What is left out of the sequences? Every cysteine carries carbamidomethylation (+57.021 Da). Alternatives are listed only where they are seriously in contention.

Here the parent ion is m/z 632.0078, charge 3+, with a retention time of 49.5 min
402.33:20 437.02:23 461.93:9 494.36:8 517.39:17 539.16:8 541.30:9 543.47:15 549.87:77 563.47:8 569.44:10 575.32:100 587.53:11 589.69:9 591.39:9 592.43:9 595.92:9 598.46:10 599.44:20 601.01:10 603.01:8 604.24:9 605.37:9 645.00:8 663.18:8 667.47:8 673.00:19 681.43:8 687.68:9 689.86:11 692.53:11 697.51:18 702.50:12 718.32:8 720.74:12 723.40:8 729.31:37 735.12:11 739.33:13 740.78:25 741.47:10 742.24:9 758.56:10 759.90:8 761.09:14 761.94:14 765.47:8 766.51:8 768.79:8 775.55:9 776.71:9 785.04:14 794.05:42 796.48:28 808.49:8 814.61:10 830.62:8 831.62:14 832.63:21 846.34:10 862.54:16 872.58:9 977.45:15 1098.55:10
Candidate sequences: {"GIHELFVPENKLDQVR": "near certain, 99%"}
PTMs: none
Monoisotopic mass: 1893.0108 Da
Precursor error: -4.9 ppm
Matched intensity: 45%
Bond coverage: 10 of 15
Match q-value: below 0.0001
From protein: 3'-phosphoadenosine 5'-phosphosulfate synthase 2 (PAPSS2, A0AAA9SQ55)
Residues: 224-239
Species: Bos taurus
Measured neutral mass: 1893.002 Da
Fragment assignments:
402.33 20 y3
437.02 23 n/a
461.93 9 n/a
494.36 8 n/a
517.39 17 y4
539.16 8 n/a
541.30 9 n/a
543.47 15 n/a
549.87 77 y9++
563.47 8 n/a
569.44 10 n/a
575.32 100 y14+++
587.53 11 n/a
589.69 9 n/a
591.39 9 n/a
592.43 9 n/a
595.92 9 n/a
598.46 10 n/a
599.44 20 y10++
601.01 10 n/a
603.01 8 n/a
604.24 9 n/a
605.37 9 n/a
645.00 8 n/a
663.18 8 n/a
667.47 8 n/a
673.00 19 y11++
681.43 8 n/a
687.68 9 n/a
689.86 11 n/a
692.53 11 n/a
697.51 18 b6
702.50 12 n/a
718.32 8 n/a
720.74 12 n/a
723.40 8 n/a
729.31 37 y12++
735.12 11 n/a
739.33 13 n/a
740.78 25 n/a
741.47 10 y6-NH3
742.24 9 n/a
758.56 10 y6
759.90 8 n/a
761.09 14 n/a
761.94 14 n/a
765.47 8 n/a
766.51 8 n/a
768.79 8 n/a
775.55 9 n/a
776.71 9 n/a
785.04 14 n/a
794.05 42 y13++
796.48 28 b7
808.49 8 n/a
814.61 10 n/a
830.62 8 n/a
831.62 14 n/a
832.63 21 n/a
846.34 10 n/a
862.54 16 y14++
872.58 9 y7
977.45 15 n/a
1098.55 10 y9

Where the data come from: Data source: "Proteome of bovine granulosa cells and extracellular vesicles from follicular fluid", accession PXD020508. The biological source of the sample is Bos taurus. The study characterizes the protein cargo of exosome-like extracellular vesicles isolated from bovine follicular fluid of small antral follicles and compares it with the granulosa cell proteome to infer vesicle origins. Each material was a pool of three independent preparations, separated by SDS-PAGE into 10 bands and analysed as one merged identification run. Sample details: material: granulosa cells; setting: small antral follicles 3-6 mm; extract: SDS-PAGE 10 bands, in-gel trypsin digest. The proteins were cleaved with trypsin. The spectra were recorded on LTQ Orbitrap Velos. Fragment tolerance: 0.5 m/z.